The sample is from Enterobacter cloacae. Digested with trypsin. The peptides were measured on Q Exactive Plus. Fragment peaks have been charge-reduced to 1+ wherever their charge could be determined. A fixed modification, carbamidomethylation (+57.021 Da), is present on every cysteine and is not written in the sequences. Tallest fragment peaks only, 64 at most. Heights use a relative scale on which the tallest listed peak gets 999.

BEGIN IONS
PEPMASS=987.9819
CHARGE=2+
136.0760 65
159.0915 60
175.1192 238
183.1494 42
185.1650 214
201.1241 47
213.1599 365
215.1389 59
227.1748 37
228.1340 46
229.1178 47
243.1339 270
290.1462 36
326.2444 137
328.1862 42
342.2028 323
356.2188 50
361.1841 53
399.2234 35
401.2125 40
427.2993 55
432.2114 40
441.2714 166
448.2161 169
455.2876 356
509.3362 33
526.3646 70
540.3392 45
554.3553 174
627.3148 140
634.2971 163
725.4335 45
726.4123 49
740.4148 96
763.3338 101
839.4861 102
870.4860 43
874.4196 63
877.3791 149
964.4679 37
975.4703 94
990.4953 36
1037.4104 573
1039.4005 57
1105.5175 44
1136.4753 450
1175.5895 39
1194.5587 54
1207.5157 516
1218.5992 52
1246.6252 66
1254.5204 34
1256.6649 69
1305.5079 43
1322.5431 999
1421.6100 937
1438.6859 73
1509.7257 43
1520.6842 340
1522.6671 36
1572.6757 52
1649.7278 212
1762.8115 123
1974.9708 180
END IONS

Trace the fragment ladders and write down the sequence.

Precursor neutral mass is 1973.949 Da (m/z 987.9819, charge state 2+).

y ions in order from the C-terminus, measured from water plus a proton (19.018):
y1 175.1192: +156.1014 = R
y2 290.1462: +115.0270 = D
y3 361.1841: +71.0379 = A
y4 448.2161: +87.0320 = S
y5 634.2971: +186.0810 = W
y6 763.3338: +129.0367 = E
y7 877.3791: +114.0453 = N
y8 1037.4104: +160.0313 = C(+57.02)
y9 1136.4753: +99.0649 = V
y10 1207.5157: +71.0404 = A
y11 1322.5431: +115.0274 = D
y12 1421.6100: +99.0669 = V
y13 1520.6842: +99.0742 = V
y14 1649.7278: +129.0436 = E
y15 1762.8115: +113.0837 = L/I
What remains between the final y ion and the whole peptide (MH+)? 212.15 = a mass that would fit L/I + V

Start at 1.007 (a proton) and follow the b series from the N-terminus:
b2 213.1599: +212.1526 = a mass that would fit L/I + V
b3 326.2444: +113.0845 = L/I
b4 455.2876: +129.0432 = E
b5 554.3553: +99.0677 = V
b? 839.4861: +285.1308 = a mass that would fit E + R, or V + W

Together the steps give <gap 212.1526>LEVVDAVCNEWSADR, with each open stretch written as its mass. Read L as L or I.

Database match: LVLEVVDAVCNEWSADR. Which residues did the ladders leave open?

LV weighs 212.152, for the gap of 212.1526.
Its calculated mass is 1973.952 Da, and the precursor gives 1973.949.

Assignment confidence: 99%
Fragment annotation: 159.0915 -> imm. W | 175.1192 -> y1 | 185.1650 -> a2 | 201.1241 -> internal EV-CO | 213.1599 -> b2 | 215.1389 -> internal LE-CO | 229.1178 -> internal EV | 243.1339 -> internal LE | 290.1462 -> y2 | 326.2444 -> b3 | 328.1862 -> internal EVV | 342.2028 -> internal VLE | 361.1841 -> y3 | 441.2714 -> internal VLEV | 448.2161 -> y4 | 455.2876 -> b4 | 554.3553 -> b5 | 634.2971 -> y5 | 763.3338 -> y6 | 839.4861 -> b8 | 877.3791 -> y7 | 1037.4104 -> y8 | 1136.4753 -> y9 | 1207.5157 -> y10 | 1305.5079 -> y11-NH3 | 1322.5431 -> y11 | 1421.6100 -> y12 | 1509.7257 -> b13-H2O | 1520.6842 -> y13 | 1649.7278 -> y14 | 1762.8115 -> y15 | 1974.9708 -> precursor